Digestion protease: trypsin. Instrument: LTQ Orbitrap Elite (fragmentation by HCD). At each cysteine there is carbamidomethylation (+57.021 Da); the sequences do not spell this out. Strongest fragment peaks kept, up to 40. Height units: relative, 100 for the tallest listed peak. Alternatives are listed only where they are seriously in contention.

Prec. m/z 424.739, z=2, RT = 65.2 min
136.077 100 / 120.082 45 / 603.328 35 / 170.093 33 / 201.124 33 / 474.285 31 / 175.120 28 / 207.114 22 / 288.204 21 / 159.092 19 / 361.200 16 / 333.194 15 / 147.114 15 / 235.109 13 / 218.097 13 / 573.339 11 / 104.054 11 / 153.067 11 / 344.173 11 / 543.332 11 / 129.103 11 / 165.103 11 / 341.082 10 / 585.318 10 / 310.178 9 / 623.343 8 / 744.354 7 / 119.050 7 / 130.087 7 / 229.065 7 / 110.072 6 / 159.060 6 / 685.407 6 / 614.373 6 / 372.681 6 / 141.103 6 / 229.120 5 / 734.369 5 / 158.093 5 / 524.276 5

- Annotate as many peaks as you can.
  [(136.08, "immonium Y"), (207.11, "a2"), (159.09, "immonium W"), (333.19, "y2"), (147.11, "y1"), (235.11, "b2"), (543.33, "y4"), (129.10, "y1-H2O"), (130.09, "y1-NH3"), (685.41, "y6"), (614.37, "y5")]

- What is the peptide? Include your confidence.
  YAAPLWK (99%)

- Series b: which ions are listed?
  b2.

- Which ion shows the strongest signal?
  The ion observed at m/z 136.077 is immonium Y. It represents the immonium ion of tyrosine.

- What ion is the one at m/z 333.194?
  That peak, m/z 333.194, is y2: the last 2 residues (WK), charge 1+.

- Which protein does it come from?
  Multidrug resistance protein CDR2 (CDR2, P78595), residues 1169 to 1175 (other genes whose proteins hold it: 1).